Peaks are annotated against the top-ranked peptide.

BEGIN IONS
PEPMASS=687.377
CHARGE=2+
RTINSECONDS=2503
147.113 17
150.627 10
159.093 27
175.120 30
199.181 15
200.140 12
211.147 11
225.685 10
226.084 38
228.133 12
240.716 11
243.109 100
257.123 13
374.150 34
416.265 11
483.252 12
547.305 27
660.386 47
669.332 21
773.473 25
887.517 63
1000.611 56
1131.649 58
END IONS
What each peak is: y1 175.120, y3 416.265, y4 547.305, y5 660.386, y6 773.473, y7 887.517, y8 1000.611, y9 1131.649, b2 243.109, b3 374.150, b2-NH3 226.084, int(LN-CO) 200.140, int(LN) 228.133
Matches: {"NQMLNILMQLR": 0.99}
Formula: C58H104N18O16S2 | Monoisotopic mass: 1372.7319 Da | Explained intensity: 78% | Order not shown by the fragments: N1-Q2, Q9-L10

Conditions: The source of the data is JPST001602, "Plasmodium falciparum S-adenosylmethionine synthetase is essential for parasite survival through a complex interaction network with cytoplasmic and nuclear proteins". Recorded for this sample: organism: Plasmodium falciparum; strain: NF54; extract: streptavidin pull-down of biotinylated proteins; method: nanoLC-MS/MS Orbitrap Exploris 480 DDA positive mode. Digest: trypsin. Peptides were fragmented with HCD.